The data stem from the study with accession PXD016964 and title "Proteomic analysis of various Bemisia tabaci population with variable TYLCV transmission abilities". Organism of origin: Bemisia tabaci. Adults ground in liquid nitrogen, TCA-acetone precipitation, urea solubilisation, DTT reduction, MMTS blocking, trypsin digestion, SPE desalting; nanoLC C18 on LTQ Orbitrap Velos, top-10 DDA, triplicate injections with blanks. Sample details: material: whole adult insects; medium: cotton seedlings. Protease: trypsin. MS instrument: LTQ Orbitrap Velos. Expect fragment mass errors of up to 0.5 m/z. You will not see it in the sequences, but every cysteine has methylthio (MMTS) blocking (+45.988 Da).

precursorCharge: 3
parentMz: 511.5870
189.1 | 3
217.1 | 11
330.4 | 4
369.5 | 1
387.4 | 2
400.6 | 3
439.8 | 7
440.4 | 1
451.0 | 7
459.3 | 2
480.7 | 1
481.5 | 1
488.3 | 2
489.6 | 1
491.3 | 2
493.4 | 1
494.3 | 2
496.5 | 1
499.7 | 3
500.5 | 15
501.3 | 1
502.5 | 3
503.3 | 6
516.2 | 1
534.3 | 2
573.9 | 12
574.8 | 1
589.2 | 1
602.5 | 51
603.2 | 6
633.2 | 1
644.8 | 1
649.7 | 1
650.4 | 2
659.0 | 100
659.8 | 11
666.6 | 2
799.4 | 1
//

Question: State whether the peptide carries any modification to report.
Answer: No, there is none to report.

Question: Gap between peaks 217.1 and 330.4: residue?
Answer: The interval measures 113.3 and matches leucine or isoleucine (L/I), residue mass 113.1.

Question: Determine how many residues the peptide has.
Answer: The peptide is 13 residues long.

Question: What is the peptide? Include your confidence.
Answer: SELGFVTPFNHER
Confidence in the match: high, 99%
Alternative assignments: none close

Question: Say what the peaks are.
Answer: 189.1 is a2; 217.1 is b2; 330.4 is b3; 400.6 is y6^2; 439.8 is y11^3; 451.0 is y7^2; 500.5 is y8^2; 534.3 is b5; 573.9 is y9^2; 602.5 is y10^2; 659.0 is y11^2